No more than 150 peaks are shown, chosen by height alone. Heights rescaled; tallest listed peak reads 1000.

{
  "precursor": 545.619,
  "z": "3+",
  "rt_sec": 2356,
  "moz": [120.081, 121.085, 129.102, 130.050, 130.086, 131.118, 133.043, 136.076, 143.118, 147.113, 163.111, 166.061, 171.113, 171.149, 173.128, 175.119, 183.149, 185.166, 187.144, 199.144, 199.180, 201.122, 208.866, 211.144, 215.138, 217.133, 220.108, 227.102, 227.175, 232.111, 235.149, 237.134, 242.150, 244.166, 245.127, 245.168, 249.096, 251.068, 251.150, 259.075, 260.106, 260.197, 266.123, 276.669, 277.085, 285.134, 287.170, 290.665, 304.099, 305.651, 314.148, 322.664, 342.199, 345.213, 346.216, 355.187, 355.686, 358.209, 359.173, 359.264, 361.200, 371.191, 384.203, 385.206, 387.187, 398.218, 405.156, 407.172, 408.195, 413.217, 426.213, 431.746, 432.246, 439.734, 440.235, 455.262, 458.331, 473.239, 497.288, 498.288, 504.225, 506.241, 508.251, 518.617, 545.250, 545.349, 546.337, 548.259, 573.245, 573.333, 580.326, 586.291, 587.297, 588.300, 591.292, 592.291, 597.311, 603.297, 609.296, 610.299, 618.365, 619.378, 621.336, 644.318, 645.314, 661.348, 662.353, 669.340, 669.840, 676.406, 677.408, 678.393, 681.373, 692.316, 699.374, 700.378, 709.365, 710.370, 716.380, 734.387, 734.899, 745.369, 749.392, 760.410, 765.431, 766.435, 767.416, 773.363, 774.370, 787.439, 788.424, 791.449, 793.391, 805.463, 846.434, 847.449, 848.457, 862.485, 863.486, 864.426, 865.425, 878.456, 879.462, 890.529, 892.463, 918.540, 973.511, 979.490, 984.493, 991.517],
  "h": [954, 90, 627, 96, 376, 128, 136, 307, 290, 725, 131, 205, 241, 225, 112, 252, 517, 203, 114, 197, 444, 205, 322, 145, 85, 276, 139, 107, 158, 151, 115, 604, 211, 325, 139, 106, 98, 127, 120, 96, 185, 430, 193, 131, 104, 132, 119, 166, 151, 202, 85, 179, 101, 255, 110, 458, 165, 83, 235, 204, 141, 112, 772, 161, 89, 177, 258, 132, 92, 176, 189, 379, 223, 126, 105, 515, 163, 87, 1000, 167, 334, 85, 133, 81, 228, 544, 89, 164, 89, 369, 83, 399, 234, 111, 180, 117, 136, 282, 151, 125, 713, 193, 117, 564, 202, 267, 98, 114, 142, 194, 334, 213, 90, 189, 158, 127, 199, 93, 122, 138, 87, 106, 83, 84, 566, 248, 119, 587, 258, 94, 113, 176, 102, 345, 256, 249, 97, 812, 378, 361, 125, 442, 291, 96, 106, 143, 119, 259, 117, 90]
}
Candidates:
- VHFLM[+15.9949]EPFC[+57.0215]VVLK, 99%
Formula: C77H119N17O18S2
Theoretical neutral mass: 1633.8360 Da
Matched intensity: 41%
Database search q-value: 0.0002
Observed mass: 1633.835 Da
Order not fixed by the main ion series: V1-H2
Interpreted peaks: Imm-F 120.08 | Imm-F isotope 121.09 | y1-H2O 129.10 | y1-NH3 130.09 | Imm-C(cam) 133.04 | y1 147.11 | b2 237.13 | y2 260.20 | b5++ 322.66 | int. C[+57.0215]VV 359.17 | y3 359.26 | b3 384.20 | b3 isotope 385.21 | b6++ 387.19 | int. HFL 398.22 | int. PFC[+57.0215] 405.16 | int. FC[+57.0215]V 407.17 | int. FLM[+15.9949] 408.20 | y7++ 431.75 | y7++ isotope 432.25 | y4 458.33 | b4 497.29 | b4 isotope 498.29 | int. PFC[+57.0215]V 504.23 | int. FC[+57.0215]VV 506.24 | int. HFLM[+15.9949] 545.25 | b5-CH4SO 580.33 | int. PFC[+57.0215]VV 603.30 | y5 618.37 | b5 644.32 | b6-CH4SO 709.37 | b6-CH4SO isotope 710.37 | int. PFC[+57.0215]VVL 716.38 | a6 745.37 | y6 765.43 | y6 isotope 766.44 | b6 773.36 | b6 isotope 774.37 | y7 862.49 | y7 isotope 863.49 | y8-H2O 973.51

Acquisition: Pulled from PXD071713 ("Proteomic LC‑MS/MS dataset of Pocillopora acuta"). The sample originates from Pocillopora acuta. Protease for the digest: trypsin. Fragmentation by HCD; spectra measured on Q Exactive HF.